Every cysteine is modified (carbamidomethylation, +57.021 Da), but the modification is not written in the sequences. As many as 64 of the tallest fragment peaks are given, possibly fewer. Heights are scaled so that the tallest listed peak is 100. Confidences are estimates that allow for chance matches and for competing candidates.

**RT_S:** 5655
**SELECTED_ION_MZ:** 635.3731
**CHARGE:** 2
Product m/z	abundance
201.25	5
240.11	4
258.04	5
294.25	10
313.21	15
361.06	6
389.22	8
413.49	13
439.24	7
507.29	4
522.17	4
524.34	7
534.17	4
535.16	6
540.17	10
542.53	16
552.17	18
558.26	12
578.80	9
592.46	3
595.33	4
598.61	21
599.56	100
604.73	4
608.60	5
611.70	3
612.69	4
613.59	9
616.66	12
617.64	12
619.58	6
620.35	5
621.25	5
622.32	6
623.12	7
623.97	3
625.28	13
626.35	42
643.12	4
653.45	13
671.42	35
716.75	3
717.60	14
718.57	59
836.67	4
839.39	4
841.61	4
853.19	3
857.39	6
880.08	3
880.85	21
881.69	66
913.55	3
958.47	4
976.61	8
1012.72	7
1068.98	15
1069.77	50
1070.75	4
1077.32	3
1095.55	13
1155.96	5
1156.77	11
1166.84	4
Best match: DVVVEGLRRAR (prob. 0.85)
PTMs: none; Error: +0.3 ppm; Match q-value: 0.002; Protein's organism: Saccharomyces cerevisiae; Precursor neutral mass: 1268.732 Da; Order not shown by the fragments: D1-V4, R8-A10
Peak labels:
| m/z | ion |
|---|---|
| 558.26 | y4 |
| 671.42 | y5 +L |
| 413.49 | b4 |
| 542.53 | b5 +E |
| 599.56 | b6 +G |
| 1095.55 | b10 |
| 524.34 | b5-H2O |
| 626.35 | precursor-H2O²⁺ |

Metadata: The sample was sourced from Saccharomyces cerevisiae. Virgin G1 cells cell-surface biotinylated, one synchronized cycle with stable-isotope amino acid labelling of new proteins; mothers and daughters separated; proteins fractionated (24 fractions) and analysed by LC-MS/MS on LTQ Orbitrap. Recorded for this sample: run type: fraction series; material: mother cells; time: one synchronized cell cycle from virgin G1 cells; fraction: 12. Proteolysis: trypsin. Mass spectrometer used: LTQ Orbitrap. Fragment tolerance: 0.5 m/z.